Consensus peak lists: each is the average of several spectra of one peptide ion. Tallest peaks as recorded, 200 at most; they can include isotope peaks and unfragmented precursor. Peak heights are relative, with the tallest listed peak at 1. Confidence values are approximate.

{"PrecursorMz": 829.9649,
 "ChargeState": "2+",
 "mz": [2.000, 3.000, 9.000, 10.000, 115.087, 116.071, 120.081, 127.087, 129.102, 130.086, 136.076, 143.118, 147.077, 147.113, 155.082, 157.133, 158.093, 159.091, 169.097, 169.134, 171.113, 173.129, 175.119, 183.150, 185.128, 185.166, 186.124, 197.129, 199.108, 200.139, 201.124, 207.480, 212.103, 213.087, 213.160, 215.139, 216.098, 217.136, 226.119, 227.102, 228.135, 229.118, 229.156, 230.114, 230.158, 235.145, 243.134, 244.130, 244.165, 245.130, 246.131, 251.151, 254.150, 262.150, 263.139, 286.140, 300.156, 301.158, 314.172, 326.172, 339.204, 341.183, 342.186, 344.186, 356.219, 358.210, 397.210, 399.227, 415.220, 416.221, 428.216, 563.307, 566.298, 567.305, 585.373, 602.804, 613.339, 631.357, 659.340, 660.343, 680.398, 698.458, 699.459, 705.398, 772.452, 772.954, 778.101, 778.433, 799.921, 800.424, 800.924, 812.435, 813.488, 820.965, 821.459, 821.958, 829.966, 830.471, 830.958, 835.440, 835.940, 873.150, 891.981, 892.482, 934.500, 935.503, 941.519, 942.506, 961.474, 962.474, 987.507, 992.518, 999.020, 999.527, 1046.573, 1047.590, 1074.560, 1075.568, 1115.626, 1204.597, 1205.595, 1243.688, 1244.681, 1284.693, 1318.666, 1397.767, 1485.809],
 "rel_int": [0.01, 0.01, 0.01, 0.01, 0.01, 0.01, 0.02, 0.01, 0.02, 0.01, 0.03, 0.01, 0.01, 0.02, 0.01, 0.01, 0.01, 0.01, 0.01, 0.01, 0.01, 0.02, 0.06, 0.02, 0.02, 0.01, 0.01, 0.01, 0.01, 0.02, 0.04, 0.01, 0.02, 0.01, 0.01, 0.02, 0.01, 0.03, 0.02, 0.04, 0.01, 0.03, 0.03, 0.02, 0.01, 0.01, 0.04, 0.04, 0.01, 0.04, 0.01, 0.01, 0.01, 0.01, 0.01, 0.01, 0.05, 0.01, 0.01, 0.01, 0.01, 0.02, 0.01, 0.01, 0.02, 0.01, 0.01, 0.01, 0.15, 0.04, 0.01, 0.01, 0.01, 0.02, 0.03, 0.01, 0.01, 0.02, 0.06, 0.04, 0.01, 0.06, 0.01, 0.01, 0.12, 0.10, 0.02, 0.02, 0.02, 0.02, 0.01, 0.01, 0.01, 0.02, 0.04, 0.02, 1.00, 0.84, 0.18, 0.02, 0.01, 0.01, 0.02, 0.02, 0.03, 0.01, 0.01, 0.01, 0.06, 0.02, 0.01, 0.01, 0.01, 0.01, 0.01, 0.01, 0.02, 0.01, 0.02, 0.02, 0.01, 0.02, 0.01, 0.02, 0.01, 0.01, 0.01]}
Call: DLAVQYRDIPLLSR
Probability correct: 0.99
Elemental formula: C74H123N21O22; Theoretical neutral mass: 1657.9152 Da; Intensity explained: 68%; Bond coverage: 10 of 13; Protein: Adenylosuccinate lyase (purB, P0AB89); Position in protein: 156-169
Peak labels: 136.076 (imm(Y)) | 143.118 (int(AV-CO)) | 157.133 (int(LA-CO)) | 158.093 (y_1-NH3) | 171.113 (int(AV)) | 175.119 (y_1) | 185.128 (int(LA)) | 200.139 (int(VQ-CO)) | 201.124 (a_2) | 228.135 (int(VQ)) | 229.118 (b_2) | 262.150 (y_2) | 300.156 (b_3) | 301.158 (b_3+i) | 326.172 (int(DIP)) | 358.210 (y_3-NH3) | 399.227 (b_4) | 415.220 (b_7-NH3²⁺) | 585.373 (y_5) | 680.398 (y_11²⁺) | 698.458 (y_6) | 699.459 (y_6+i) | 772.452 (y_13²⁺) | 772.954 (y_13²⁺+i) | 813.488 (y_7) | 820.965 (parent-H2O²⁺) | 821.459 (parent-NH3²⁺) | 821.958 (parent-NH3²⁺+i) | 829.966 (parent²⁺) | 830.471 (parent²⁺+i) | 961.474 (b_8) | 962.474 (b_8+i) | 1046.573 (a_9) | 1047.590 (a_9+i) | 1074.560 (b_9) | 1075.568 (b_9+i) | 1115.626 (y_9-NH3) | 1243.688 (y_10-NH3) | 1244.681 (y_10-NH3+i) | 1284.693 (b_11) | 1397.767 (b_12)

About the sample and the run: Organism: Escherichia coli. Fragmentation by HCD.